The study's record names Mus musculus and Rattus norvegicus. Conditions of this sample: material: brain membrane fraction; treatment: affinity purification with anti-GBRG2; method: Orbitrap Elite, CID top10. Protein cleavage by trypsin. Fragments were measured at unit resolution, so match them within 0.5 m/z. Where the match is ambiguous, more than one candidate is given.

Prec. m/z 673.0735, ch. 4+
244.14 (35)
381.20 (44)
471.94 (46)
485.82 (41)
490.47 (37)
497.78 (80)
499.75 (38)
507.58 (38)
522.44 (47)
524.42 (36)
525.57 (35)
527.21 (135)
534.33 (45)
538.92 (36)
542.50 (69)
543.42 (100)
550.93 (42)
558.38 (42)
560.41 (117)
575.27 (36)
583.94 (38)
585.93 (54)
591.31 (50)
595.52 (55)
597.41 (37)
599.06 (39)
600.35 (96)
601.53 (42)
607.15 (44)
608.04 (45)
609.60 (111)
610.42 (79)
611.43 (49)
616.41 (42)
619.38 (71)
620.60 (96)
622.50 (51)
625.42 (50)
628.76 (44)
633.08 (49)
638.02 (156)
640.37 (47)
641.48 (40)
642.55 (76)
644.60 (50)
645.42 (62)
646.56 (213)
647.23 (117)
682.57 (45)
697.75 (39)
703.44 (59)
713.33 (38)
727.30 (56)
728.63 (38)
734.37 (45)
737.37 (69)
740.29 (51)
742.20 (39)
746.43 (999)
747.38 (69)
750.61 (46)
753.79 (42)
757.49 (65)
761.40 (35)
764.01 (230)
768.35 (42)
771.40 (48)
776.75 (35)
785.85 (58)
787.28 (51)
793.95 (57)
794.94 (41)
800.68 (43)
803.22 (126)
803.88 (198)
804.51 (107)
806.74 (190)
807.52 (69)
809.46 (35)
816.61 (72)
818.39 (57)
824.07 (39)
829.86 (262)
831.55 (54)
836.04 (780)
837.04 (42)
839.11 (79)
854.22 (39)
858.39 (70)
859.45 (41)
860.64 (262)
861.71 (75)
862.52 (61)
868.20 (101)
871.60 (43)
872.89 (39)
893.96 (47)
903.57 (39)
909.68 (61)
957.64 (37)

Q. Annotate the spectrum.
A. 381.20 (y3) | 543.42 (b10(2+)) | 560.41 (y9(2+)) | 746.43 (y12(2+)) | 764.01 (y19(3+)) | 803.22 (y13(2+)) | 806.74 (y20(3+)) | 829.86 (b15(2+) or y21-18(3+)) | 836.04 (y21(3+)) | 860.64 (y14(2+)) | 868.20 (y22(3+))

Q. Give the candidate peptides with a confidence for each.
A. {"SPSEARQDVDLC(+57.02)LVSSC(+57.02)EFKHPK": "99%"}

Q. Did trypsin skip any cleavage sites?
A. 2 missed, following R6 and K20.